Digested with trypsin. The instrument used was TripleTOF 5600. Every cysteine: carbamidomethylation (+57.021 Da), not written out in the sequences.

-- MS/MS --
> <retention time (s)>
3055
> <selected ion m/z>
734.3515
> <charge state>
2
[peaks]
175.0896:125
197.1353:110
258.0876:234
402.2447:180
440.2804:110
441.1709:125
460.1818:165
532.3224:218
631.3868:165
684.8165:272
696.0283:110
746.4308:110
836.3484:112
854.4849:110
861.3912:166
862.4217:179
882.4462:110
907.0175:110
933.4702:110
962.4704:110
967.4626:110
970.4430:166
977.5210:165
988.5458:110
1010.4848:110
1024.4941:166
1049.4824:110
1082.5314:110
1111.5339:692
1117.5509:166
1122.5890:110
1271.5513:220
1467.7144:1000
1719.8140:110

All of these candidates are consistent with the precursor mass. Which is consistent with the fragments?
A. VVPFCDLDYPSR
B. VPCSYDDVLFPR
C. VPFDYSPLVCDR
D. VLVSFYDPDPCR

VPCSYDDVLFPR (B). Matching b and y ions: 1 for A, 7 for B, 2 for C and 1 for D.

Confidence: high
Ions assigned:
m/z 532.32: y(4)
m/z 631.39: y(5)
m/z 746.43: y(6)
m/z 1024.49: y(8)
m/z 1111.53: y(9)
m/z 1271.55: y(10)
m/z 684.82: y(11)^2